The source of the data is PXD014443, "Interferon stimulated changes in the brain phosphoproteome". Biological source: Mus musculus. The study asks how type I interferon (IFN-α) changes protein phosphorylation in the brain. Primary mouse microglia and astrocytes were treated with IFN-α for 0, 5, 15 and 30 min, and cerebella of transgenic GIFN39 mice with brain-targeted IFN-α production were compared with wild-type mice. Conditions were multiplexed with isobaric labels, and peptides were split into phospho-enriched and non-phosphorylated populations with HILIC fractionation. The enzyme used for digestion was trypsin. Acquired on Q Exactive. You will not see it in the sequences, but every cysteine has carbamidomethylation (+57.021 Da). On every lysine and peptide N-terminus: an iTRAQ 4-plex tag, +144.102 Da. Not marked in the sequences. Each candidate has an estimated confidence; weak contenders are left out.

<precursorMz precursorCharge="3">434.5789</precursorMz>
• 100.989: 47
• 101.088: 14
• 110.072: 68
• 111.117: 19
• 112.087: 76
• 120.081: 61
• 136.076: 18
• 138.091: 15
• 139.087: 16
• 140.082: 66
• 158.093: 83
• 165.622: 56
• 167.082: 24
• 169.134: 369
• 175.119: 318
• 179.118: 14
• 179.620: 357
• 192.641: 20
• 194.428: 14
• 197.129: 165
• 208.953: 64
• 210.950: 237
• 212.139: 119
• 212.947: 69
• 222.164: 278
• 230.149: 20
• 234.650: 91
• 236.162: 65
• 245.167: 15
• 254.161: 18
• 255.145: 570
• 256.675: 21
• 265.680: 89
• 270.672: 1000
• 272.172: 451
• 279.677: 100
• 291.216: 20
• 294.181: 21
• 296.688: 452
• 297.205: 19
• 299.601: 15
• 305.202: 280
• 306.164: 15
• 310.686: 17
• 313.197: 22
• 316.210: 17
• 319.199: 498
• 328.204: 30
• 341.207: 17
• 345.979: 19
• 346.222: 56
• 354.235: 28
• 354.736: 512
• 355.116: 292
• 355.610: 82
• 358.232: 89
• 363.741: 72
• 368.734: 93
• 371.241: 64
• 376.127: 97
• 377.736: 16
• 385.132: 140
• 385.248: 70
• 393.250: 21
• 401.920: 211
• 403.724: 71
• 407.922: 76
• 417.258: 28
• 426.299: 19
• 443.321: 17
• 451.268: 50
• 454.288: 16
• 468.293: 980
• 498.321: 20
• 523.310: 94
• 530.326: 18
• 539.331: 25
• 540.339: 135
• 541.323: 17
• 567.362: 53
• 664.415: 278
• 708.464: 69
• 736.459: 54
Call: GRLS(+79.97)PVPVPR
Reliability: high, 99%
Other contenders: -
Modifications: phosphorylation on S4 | Monoisotopic mass: 1300.7139 Da | Precursor error: +0.8 ppm | Intensity explained: 60% | Bonds covered: 8 of 9 | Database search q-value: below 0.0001 | Source protein: RNA-binding protein Raly (Raly, Q64012) | Species: Mus musculus
Explained peaks: b4-98^2 at 270.672, y4 at 468.293, y2-17 at 255.145, b5-98^2 at 319.199, y2 at 272.172, internal PV-28 at 169.134, b2^2 at 179.620, y1 at 175.119, y6 at 664.415, prec-98^3 at 401.920, internal PV at 197.129, b4-98 at 540.339, b6-98^2 at 368.734, y4^2 at 234.650, b2 at 358.232, y1-17 at 158.093, Imm-R-17 at 112.087, b3^2 at 236.162, y3 at 371.241, b6-98 at 736.459, y5 at 567.362, y4-17 at 451.268, b7-98^2 at 417.258, internal PVP at 294.181, internal PVPV at 393.250, y2-18 at 254.161, a3 at 443.321, b2-17 at 341.207, b3-17 at 454.288